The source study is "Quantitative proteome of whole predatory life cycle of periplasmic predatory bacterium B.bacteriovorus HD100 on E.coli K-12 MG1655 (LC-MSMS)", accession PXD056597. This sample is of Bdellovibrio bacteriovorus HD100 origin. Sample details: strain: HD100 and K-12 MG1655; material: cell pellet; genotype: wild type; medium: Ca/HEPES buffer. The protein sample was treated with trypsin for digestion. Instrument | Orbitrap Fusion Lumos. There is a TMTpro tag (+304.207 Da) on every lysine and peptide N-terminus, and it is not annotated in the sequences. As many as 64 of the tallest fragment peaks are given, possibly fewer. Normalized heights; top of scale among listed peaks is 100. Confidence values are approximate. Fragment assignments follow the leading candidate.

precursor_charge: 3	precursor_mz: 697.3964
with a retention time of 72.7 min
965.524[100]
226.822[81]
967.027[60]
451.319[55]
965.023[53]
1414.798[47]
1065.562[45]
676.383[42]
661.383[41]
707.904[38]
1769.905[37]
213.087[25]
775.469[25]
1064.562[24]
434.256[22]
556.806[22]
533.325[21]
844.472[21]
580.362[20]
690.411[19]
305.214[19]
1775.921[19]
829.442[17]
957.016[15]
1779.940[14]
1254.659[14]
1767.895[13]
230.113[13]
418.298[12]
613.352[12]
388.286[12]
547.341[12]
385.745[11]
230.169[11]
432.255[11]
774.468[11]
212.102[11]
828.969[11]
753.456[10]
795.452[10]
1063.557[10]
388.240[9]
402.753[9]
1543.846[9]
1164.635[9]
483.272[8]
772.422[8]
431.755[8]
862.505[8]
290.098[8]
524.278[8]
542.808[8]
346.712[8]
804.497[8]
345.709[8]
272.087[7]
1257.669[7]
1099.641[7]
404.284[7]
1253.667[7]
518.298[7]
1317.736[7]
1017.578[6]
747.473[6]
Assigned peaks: 451.32 y1 +K, 385.75 y3(2+) +YR, 1099.64 y6 +LSE, 1317.74 y8 +AF, 1414.80 y9 +P, 707.90 y9(2+), 1543.85 y10 +E, 772.42 y10(2+), 828.97 y11(2+) +L, 434.26 b1 +E, 547.34 b2 +L, 676.38 b3 +E, 844.47 b5 +PA, 753.46 y3-17, 305.21 tag ion
Candidates, best first:
#1 ELEPAFLSEYRK: confident, 99%
Modified residues: only the fixed ones; Precursor mass error: -1.5 ppm; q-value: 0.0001; Protein match: DUF2799 domain-containing protein (Bd3567, Q6MHH7); Taxon: Bdellovibrio bacteriovorus; Order taken from the database: L7-E9, Y10-R11